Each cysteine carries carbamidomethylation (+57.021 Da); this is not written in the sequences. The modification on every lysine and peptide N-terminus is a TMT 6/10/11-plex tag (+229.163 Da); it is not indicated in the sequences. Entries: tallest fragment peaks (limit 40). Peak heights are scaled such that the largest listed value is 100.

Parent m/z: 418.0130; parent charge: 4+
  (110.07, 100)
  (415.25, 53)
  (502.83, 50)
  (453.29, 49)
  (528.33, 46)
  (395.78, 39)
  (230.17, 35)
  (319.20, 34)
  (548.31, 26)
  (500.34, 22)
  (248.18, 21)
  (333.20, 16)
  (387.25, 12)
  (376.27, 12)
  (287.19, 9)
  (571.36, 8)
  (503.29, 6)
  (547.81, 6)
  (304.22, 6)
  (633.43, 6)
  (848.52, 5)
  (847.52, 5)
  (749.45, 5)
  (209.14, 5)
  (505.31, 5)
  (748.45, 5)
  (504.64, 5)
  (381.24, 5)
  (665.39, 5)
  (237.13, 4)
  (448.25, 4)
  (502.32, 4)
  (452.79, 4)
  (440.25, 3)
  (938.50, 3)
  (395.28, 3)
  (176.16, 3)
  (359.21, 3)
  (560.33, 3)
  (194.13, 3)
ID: GQLHVDGKK
Estimated probability: 0.99
Other contenders: none found
Mods: only the fixed ones
Monoisotopic mass: 1668.0291 Da
Error: -3.7 ppm
Intensity explained: 74%
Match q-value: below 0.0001
Measured neutral mass: 1668.023 Da
What each peak is: 110.07 Imm-H; 209.14 int(HV-CO); 230.17 tag ion; 237.13 int(HV); 287.19 b1+; 333.20 b4++; 376.27 y1+; 381.24 y6+++; 387.25 a2+; 395.78 y3++; 415.25 b2+; 440.25 b6++; 453.29 y4++; 500.34 a3+; 502.83 y5++; 528.33 b3+; 571.36 y6++; 665.39 b4+

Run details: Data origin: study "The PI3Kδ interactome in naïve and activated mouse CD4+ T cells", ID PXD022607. The sample analysed here came from Mus musculus. The sample: material: CD4+ T cell blasts; extract: streptavidin affinity purification; mixed: p110δ-AviTag vs control pull-down, unstimulated vs TCR-stimulated. The peptides come from proteins digested with trypsin. The measurements used Q Exactive Plus as the mass spectrometer and HCD for fragmentation.